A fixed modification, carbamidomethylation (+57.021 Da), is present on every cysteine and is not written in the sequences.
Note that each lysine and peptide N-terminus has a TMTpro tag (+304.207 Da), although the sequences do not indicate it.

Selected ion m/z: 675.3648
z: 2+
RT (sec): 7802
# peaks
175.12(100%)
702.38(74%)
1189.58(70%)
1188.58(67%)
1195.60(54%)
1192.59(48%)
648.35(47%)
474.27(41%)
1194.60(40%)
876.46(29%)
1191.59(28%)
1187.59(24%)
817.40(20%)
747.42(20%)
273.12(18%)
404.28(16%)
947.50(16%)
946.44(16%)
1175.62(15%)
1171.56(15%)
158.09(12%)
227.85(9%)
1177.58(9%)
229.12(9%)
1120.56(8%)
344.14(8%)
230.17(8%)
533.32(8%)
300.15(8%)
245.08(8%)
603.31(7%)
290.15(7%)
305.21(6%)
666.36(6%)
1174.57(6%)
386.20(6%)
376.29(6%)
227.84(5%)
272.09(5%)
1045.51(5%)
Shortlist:
1. VEDVEALDR, very high
Precursor mass error: -0.6 ppm
Matched intensity: 55%
Bond coverage: 8 of 8
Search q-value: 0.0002
Taxon: Homo sapiens
Observed mass: 1348.715 Da
Order taken from the database: none
Peak identities: y1 = 175.12, y6 = 702.38, b3 = 648.35, y4 = 474.27, b5 = 876.46, y7 = 817.40, b4 = 747.42, y2-NH3 = 273.12, b1 = 404.28, b6 = 947.50, y8 = 946.44, b8 = 1175.62, y1-NH3 = 158.09, internal VE = 229.12, internal EDV = 344.14, b2 = 533.32, internal VEA = 300.15, internal ED = 245.08, y5 = 603.31, y2 = 290.15, intact tag = 305.21, parent-H2O^2 = 666.36, y3-NH3 = 386.20, a1 = 376.29

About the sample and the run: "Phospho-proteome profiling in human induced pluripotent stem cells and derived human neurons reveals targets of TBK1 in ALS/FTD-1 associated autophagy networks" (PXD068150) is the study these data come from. The sample material stems from Homo sapiens. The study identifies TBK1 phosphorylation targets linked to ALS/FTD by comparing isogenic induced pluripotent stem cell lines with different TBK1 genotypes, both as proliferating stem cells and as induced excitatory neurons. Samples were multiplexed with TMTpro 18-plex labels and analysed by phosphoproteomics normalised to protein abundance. Recorded for this sample: method: TMTpro 18-plex, Orbitrap HCD MS2. Protein cleavage by trypsin. The peptide ions were fragmented by HCD.